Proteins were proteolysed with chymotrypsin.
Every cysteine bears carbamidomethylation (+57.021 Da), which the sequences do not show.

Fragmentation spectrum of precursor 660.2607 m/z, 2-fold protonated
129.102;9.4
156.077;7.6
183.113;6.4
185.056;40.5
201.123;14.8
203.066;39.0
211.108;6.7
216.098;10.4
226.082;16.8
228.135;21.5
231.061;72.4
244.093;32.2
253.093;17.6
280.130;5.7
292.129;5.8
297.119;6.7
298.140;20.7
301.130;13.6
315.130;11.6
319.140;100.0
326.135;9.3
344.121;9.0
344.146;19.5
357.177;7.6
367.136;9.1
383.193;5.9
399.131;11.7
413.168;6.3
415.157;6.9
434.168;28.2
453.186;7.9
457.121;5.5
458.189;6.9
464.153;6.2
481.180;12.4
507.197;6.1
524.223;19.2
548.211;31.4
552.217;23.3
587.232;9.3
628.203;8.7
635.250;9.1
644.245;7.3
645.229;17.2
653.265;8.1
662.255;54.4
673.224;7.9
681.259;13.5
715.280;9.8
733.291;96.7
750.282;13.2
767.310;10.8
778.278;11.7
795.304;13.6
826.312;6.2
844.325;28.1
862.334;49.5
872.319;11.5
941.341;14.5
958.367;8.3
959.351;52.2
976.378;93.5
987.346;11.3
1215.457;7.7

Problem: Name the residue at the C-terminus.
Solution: Tyrosine, symbol Y.

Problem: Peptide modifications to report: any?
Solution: Modifications to report: none.

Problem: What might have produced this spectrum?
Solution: DDINEANNDHY (prob. 99%)

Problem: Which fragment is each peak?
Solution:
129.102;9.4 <unassigned>
156.077;7.6 <unassigned>
183.113;6.4 <unassigned>
185.056;40.5 <unassigned>
201.123;14.8 <unassigned>
203.066;39.0 <a2>
211.108;6.7 <unassigned>
216.098;10.4 <internal NE-CO>
226.082;16.8 <internal NE-H2O>
228.135;21.5 <internal IN>
231.061;72.4 <b2>
244.093;32.2 <internal NE>
253.093;17.6 <internal DH>
280.130;5.7 <unassigned>
292.129;5.8 <unassigned>
297.119;6.7 <internal NEA-H2O>
298.140;20.7 <unassigned>
301.130;13.6 <y2-H2O>
315.130;11.6 <internal NEA>
319.140;100.0 <y2>
326.135;9.3 <b3-H2O>
344.121;9.0 <internal NND>
344.146;19.5 <b3>
357.177;7.6 <internal INE>
367.136;9.1 <internal NDH>
383.193;5.9 <unassigned>
399.131;11.7 <unassigned>
413.168;6.3 <unassigned>
415.157;6.9 <internal ANND>
434.168;28.2 <y3>
453.186;7.9 <unassigned>
457.121;5.5 <unassigned>
458.189;6.9 <b4>
464.153;6.2 <unassigned>
481.180;12.4 <internal NNDH>
507.197;6.1 <unassigned>
524.223;19.2 <unassigned>
548.211;31.4 <y4>
552.217;23.3 <unassigned>
587.232;9.3 <b5>
628.203;8.7 <unassigned>
635.250;9.1 <unassigned>
644.245;7.3 <y5-H2O>
645.229;17.2 <y5-NH3>
653.265;8.1 <unassigned>
662.255;54.4 <y5>
673.224;7.9 <unassigned>
681.259;13.5 <unassigned>
715.280;9.8 <y6-H2O>
733.291;96.7 <y6>
750.282;13.2 <unassigned>
767.310;10.8 <unassigned>
778.278;11.7 <unassigned>
795.304;13.6 <unassigned>
826.312;6.2 <unassigned>
844.325;28.1 <y7-H2O>
862.334;49.5 <y7>
872.319;11.5 <unassigned>
941.341;14.5 <unassigned>
958.367;8.3 <y8-H2O>
959.351;52.2 <y8-NH3>
976.378;93.5 <y8>
987.346;11.3 <unassigned>
1215.457;7.7 <unassigned>

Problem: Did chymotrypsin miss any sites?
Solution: Zero.

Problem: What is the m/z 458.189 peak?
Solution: It is b4 at m/z 458.189: the first 4 residues (DDIN), charge 1+.